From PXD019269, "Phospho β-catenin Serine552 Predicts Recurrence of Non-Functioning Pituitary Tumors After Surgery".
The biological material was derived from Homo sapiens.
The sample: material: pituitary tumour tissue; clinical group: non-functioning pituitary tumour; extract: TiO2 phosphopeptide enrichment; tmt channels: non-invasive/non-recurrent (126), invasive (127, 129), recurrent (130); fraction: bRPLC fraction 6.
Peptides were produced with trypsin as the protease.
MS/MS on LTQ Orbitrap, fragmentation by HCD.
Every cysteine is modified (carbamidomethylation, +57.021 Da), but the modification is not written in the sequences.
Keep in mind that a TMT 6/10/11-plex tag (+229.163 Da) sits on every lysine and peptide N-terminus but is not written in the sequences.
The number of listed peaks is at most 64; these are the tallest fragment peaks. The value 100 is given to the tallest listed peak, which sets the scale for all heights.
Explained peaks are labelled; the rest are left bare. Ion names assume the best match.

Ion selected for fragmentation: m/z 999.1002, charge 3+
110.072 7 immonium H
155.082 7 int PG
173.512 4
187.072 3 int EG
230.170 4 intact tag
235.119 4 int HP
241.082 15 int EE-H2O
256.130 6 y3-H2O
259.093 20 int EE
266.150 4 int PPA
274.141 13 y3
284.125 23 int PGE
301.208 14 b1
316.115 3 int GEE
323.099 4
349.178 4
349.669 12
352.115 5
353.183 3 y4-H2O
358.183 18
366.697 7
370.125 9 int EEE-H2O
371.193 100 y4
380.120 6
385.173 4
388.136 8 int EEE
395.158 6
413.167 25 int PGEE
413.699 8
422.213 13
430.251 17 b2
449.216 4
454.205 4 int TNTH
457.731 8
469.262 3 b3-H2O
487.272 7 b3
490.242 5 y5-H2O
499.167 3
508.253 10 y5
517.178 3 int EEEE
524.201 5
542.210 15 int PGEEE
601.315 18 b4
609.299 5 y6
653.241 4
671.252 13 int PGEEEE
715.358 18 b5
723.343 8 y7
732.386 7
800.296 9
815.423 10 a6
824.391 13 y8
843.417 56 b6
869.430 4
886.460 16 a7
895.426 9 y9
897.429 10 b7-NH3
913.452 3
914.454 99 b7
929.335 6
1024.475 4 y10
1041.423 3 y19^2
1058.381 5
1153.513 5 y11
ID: AEGNNQAPGEEEEEEEEATNTHPPAS (99%)
Mods: only the fixed ones; Molecular formula: C118[13C]4H184N33[15N]O54; Calculated monoisotopic mass: 2994.2802 Da; Precursor mass error: -0.5 ppm; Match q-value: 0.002; Protein match: Chromogranin-A (CHGA, P10645); Organism: Homo sapiens; Observed mass: 2994.279 Da; Order not shown by the fragments: P8-E15, P24-S26